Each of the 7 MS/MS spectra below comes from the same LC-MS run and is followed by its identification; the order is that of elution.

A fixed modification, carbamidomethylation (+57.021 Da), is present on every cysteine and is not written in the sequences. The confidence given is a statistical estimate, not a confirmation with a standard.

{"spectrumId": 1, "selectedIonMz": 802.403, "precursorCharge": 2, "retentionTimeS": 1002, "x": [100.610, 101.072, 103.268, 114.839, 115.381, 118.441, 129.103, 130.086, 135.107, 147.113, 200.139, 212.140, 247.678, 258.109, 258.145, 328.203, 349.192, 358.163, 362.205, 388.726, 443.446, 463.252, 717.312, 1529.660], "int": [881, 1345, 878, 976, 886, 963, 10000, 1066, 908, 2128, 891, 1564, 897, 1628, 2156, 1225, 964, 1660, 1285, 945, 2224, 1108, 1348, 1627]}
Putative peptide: KAQELAQENETSQK
Confidence in the match: 90%
Molecular formula: C65H110N20O27; Stretches of unproven order: K1-A2, E4-E10, S12-Q13
Fragment annotation: 101.072 = imm(Q), 129.103 = y_1-H2O, 130.086 = y_1-NH3, 147.113 = y_1, 200.139 = b_2, 258.145 = y_2-NH3, 328.203 = b_3, 362.205 = y_3, 463.252 = y_4

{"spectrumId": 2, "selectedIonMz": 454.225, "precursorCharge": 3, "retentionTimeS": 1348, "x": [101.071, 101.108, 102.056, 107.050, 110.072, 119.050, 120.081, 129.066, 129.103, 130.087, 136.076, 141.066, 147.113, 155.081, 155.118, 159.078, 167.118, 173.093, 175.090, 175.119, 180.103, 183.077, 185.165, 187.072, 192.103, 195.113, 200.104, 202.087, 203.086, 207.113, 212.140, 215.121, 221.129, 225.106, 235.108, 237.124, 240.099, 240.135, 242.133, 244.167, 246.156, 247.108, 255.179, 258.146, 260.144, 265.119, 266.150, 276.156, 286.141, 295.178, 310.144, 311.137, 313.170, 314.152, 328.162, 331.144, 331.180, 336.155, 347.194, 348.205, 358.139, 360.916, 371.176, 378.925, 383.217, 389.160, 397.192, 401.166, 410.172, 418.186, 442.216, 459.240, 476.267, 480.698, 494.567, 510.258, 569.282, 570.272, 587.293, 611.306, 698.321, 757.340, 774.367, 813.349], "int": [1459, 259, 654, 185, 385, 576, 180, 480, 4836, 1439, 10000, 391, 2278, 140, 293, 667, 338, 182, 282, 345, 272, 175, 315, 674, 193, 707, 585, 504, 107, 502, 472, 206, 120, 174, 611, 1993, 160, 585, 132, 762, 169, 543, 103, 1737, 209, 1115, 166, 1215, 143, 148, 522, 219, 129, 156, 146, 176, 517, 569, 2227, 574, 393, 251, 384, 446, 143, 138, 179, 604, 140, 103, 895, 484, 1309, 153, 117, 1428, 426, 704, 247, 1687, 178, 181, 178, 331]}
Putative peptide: KMAQQYTYAEK
Confidence in the match: 99%
Molecular formula: C60H93N15O19S; Stretches of unproven order: K1-M2
Fragment annotation: 101.071 = imm(Q), 101.108 = a_1, 102.056 = imm(E), 129.103 = y_1-H2O, 130.087 = y_1-NH3, 136.076 = imm(Y), 147.113 = y_1, 175.090 = int(MA-CO), 200.104 = int(AQ), 203.086 = int(MA), 207.113 = int(YA-CO), 235.108 = int(YA), 237.124 = int(YT-CO), 242.133 = b_2-H2O, 247.108 = int(YT-H2O), 258.146 = y_2-H2O, 260.144 = b_2, 265.119 = int(YT), 276.156 = y_2, 313.170 = b_3-H2O, 314.152 = b_3-NH3, 328.162 = int(AQQ), 331.144 = int(MAQ), 331.180 = b_3, 336.155 = int(TYA), 347.194 = y_3, 442.216 = b_4-NH3, 459.240 = b_4, 510.258 = y_4, 569.282 = b_5-H2O, 570.272 = b_5-NH3, 587.293 = b_5, 611.306 = y_5, 757.340 = y_6-NH3, 774.367 = y_6

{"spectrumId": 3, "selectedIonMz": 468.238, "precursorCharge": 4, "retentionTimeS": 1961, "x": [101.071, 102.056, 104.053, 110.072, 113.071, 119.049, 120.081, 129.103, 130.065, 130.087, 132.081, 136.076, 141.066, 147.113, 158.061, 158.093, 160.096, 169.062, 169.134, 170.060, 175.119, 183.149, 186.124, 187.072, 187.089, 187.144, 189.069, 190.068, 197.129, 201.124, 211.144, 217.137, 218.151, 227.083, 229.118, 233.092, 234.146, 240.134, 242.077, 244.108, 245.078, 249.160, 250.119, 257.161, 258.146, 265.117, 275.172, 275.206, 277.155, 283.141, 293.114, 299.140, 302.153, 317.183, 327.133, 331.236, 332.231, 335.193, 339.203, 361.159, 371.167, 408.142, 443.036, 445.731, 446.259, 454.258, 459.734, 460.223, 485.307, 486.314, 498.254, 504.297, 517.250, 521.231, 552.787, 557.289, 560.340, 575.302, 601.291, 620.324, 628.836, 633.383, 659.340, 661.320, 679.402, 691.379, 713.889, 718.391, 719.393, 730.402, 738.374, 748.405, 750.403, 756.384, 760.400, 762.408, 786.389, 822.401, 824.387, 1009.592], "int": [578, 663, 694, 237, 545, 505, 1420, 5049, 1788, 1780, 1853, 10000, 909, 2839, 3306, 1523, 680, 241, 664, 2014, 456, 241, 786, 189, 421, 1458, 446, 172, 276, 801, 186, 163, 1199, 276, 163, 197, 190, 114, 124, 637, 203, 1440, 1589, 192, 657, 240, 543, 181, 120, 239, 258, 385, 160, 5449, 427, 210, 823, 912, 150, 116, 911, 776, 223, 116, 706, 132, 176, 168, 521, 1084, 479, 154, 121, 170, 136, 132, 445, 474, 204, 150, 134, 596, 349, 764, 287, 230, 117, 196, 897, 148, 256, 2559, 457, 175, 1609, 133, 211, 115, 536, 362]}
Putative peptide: NYKDKTGEPVYEDIAK
Confidence in the match: 99%
Molecular formula: C83H128N20O29; Stretches of unproven order: N1-D4, K5-P9
Fragment annotation: 102.056 = imm(E), 129.103 = y_1-H2O, 130.087 = y_1-NH3, 136.076 = imm(Y), 147.113 = y_1, 201.124 = y_2-NH3, 218.151 = y_2, 250.119 = a_2, 331.236 = y_3, 408.142 = int(YED), 446.259 = y_4, 517.250 = b_9++, 521.231 = b_4, 557.289 = y_5-H2O, 575.302 = y_5, 738.374 = y_6

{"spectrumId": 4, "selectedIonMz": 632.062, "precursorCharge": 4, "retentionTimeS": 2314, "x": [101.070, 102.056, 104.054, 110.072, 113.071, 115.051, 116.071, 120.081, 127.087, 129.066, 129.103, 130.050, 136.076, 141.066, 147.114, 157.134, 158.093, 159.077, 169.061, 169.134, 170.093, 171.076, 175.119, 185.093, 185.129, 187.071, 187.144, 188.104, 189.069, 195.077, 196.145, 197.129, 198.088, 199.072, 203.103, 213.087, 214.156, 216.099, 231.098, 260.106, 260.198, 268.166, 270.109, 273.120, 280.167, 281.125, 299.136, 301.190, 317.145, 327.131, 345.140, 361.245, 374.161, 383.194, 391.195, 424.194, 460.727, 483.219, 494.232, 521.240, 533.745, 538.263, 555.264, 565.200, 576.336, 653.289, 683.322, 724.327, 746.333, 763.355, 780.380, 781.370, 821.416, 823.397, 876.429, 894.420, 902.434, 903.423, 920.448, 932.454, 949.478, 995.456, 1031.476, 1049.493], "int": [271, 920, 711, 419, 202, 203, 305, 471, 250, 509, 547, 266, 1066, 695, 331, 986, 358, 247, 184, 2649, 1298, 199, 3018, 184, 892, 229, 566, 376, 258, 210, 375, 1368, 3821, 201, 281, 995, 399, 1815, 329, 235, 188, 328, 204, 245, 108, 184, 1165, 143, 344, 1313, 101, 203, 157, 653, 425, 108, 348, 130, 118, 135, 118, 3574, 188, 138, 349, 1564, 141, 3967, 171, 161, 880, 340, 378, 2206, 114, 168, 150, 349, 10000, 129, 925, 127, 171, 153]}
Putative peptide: QITLEGM[+15.9949]GHTAVLYTNPQNHER
Confidence in the match: 90%
Molecular formula: C107H169N33O36S; Stretches of unproven order: Q1-T15, N19-E21
Fragment annotation: 101.070 = a_1, 102.056 = imm(E), 104.054 = imm(M), 110.072 = imm(H), 136.076 = imm(Y), 158.093 = y_1-NH3, 175.119 = y_1, 214.156 = a_2, 424.194 = y_3-NH3, 555.264 = y_4, 683.322 = y_5, 763.355 = y_6-NH3, 780.380 = y_6, 894.420 = y_7
Probable second peptide in the scan: GGTEPVADFTDR (2+, m/z 632.80): 115.051 = b_2, 216.099 = b_3, 345.140 = b_4, 391.195 = y_3, 538.263 = y_4, 653.289 = y_5, 724.327 = y_6, 823.397 = y_7, 920.448 = y_8, 1049.493 = y_9

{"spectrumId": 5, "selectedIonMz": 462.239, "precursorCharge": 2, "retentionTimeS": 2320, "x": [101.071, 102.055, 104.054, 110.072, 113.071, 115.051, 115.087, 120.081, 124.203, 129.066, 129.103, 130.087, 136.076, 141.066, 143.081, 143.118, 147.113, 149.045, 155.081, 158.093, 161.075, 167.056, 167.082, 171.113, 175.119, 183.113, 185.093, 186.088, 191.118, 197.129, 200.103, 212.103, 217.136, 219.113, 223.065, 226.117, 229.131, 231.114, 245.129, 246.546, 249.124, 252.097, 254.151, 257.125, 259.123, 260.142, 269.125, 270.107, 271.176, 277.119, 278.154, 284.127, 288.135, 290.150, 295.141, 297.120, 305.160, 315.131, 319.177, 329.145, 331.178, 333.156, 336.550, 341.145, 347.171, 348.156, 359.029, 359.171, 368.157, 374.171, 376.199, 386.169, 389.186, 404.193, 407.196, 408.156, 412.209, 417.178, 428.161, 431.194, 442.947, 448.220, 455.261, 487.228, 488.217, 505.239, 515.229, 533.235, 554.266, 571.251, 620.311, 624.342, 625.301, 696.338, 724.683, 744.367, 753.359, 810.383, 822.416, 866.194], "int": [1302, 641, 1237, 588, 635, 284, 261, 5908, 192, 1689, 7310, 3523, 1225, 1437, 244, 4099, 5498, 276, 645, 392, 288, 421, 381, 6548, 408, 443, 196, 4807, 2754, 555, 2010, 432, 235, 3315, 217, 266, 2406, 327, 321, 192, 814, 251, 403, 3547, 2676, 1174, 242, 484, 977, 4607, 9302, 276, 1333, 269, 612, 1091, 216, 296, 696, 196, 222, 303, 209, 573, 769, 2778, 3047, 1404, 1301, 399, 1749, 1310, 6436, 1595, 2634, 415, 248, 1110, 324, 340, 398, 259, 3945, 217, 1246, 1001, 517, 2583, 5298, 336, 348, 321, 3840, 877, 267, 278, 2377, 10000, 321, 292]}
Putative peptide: LGGAAFEMK
Confidence in the match: 99%
Molecular formula: C41H66N10O12S; Stretches of unproven order: none
Fragment annotation: 101.071 = int(GA-CO), 102.055 = imm(E), 104.054 = imm(M), 115.051 = int(GG), 115.087 = int(AA-CO), 120.081 = imm(F), 129.066 = int(GA), 129.103 = y_1-H2O, 130.087 = y_1-NH3, 143.081 = int(AA), 143.118 = a_2, 147.113 = y_1, 171.113 = b_2, 186.088 = int(GGA), 191.118 = int(AF-CO), 200.103 = int(GAA), 219.113 = int(AF), 249.124 = int(FE-CO), 257.125 = int(GGAA), 260.142 = y_2-H2O, 269.125 = y_4-NH3++, 277.119 = int(FE), 278.154 = y_2, 290.150 = int(AAF), 347.171 = int(GAAF), 348.156 = int(AFE), 389.186 = y_3-H2O, 407.196 = y_3, 408.156 = int(FEM), 554.266 = y_4, 625.301 = y_5, 696.338 = y_6, 753.359 = y_7, 810.383 = y_8

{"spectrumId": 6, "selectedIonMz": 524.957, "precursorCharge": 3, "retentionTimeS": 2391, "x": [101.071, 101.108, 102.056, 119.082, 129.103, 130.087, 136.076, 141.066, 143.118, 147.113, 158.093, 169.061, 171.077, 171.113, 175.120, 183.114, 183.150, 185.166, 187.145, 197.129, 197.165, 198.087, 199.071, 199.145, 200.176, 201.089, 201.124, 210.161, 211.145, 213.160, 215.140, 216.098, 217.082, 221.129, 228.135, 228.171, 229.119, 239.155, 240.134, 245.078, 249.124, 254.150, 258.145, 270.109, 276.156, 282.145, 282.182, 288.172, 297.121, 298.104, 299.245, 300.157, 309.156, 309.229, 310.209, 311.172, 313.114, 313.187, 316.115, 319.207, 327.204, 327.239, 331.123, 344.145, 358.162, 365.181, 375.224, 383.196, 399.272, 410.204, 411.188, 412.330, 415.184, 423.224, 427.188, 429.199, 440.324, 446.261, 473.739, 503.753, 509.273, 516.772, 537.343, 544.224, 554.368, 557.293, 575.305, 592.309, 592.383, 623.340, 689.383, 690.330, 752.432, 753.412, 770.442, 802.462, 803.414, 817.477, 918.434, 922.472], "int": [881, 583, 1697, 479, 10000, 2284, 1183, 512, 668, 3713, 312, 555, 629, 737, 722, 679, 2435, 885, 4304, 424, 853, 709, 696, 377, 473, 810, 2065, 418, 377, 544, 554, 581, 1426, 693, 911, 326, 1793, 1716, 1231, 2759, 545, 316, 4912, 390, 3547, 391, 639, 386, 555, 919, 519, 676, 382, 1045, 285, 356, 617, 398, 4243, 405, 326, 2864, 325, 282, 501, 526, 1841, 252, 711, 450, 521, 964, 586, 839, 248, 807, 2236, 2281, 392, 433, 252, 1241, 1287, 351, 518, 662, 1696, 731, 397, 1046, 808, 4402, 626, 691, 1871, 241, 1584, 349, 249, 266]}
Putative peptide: KVVINTDLDEAVEK
Confidence in the match: 99%
Molecular formula: C68H117N17O25; Stretches of unproven order: K1-V2
Fragment annotation: 101.108 = a_1, 102.056 = imm(E), 129.103 = y_1-H2O, 130.087 = y_1-NH3, 147.113 = y_1, 200.176 = a_2, 210.161 = b_2-H2O, 211.145 = b_2-NH3, 228.171 = b_2, 258.145 = y_2-H2O, 276.156 = y_2, 282.145 = int(EAV-H2O), 298.104 = int(DEA-H2O), 299.245 = a_3, 300.157 = int(EAV), 309.229 = b_3-H2O, 310.209 = b_3-NH3, 313.114 = int(NTD-H2O), 316.115 = int(DEA), 319.207 = b_6-H2O++, 327.204 = int(VIN), 327.239 = b_3, 331.123 = int(NTD), 344.145 = int(DLD), 358.162 = int(LDE), 375.224 = y_3, 412.330 = a_4, 415.184 = int(DEAV), 429.199 = int(LDEA), 440.324 = b_4, 446.261 = y_4, 537.343 = b_5-NH3, 554.368 = b_5, 557.293 = y_5-H2O, 575.305 = y_5, 690.330 = y_6, 752.432 = b_7-H2O, 753.412 = b_7-NH3, 770.442 = b_7, 803.414 = y_7, 918.434 = y_8

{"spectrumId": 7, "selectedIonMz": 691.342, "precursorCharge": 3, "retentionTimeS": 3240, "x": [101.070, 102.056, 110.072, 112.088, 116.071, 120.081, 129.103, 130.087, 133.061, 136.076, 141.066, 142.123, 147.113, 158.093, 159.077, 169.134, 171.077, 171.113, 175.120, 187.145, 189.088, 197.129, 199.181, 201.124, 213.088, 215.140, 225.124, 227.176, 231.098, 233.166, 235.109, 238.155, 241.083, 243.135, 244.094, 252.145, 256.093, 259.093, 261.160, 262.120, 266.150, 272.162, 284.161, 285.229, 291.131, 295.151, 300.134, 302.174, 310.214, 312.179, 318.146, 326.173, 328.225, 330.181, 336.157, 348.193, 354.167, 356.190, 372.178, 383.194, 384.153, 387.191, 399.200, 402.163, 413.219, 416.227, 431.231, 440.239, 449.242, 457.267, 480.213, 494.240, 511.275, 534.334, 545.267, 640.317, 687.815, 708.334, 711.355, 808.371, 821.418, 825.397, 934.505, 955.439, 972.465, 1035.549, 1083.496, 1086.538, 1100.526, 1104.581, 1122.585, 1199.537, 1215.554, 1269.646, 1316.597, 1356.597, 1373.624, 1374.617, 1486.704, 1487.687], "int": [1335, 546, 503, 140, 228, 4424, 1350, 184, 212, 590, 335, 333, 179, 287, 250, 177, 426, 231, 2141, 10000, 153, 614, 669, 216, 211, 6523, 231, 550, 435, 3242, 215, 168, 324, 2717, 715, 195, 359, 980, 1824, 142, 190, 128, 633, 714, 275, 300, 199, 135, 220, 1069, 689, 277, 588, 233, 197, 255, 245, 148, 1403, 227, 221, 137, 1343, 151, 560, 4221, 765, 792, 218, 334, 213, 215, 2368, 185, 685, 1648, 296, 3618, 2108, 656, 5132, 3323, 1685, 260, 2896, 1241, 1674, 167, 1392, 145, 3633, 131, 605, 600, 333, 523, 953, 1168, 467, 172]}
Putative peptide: TLLEEIGTDQFNAEAQHR
Confidence in the match: 99%
Molecular formula: C88H138N26O32; Stretches of unproven order: T1-L2, D9-Q10
Fragment annotation: 102.056 = imm(E), 110.072 = imm(H), 112.088 = imm(R-NH3), 120.081 = imm(F), 141.066 = int(GT-H2O), 158.093 = y_1-NH3, 159.077 = int(GT), 171.113 = int(IG), 175.120 = y_1, 187.145 = a_2, 197.129 = b_2-H2O, 199.181 = int(LL-CO), 215.140 = b_2, 225.124 = int(LE-H2O), 227.176 = int(LL), 231.098 = int(EE-CO), 241.083 = int(EE-H2O), 243.135 = int(LE), 244.094 = int(DQ), 259.093 = int(EE), 262.120 = int(FN), 272.162 = int(IGT), 295.151 = y_2-NH3, 310.214 = b_3-H2O, 312.179 = y_2, 328.225 = b_3, 354.167 = int(LEE-H2O), 372.178 = int(LEE), 387.191 = int(IGTD), 402.163 = int(GTDQ), 440.239 = y_3, 457.267 = b_4, 511.275 = y_4, 640.317 = y_5, 711.355 = y_6, 808.371 = y_14++, 825.397 = y_7, 955.439 = y_8-NH3, 972.465 = y_8, 1083.496 = y_9-NH3, 1215.554 = y_10, 1316.597 = y_11, 1356.597 = y_12-NH3, 1373.624 = y_12, 1374.617 = y_12 iso1, 1486.704 = y_13
Probable second peptide in the scan: IFSTIIYEPGSR (2+, m/z 691.87): 261.160 = b_2, 348.193 = b_3, 416.227 = y_4, 449.242 = b_4, 545.267 = y_5, 708.334 = y_6, 821.418 = y_7, 934.505 = y_8, 1035.549 = y_9, 1122.585 = y_10, 1269.646 = y_11

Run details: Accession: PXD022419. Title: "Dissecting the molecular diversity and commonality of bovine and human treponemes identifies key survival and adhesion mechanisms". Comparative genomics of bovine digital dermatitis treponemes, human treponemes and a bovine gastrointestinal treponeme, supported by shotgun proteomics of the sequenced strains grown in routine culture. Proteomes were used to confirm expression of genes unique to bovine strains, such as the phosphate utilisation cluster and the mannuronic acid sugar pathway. Sample details: material: cell pellet. The proteins were cleaved with trypsin. Acquisition was done on Q Exactive.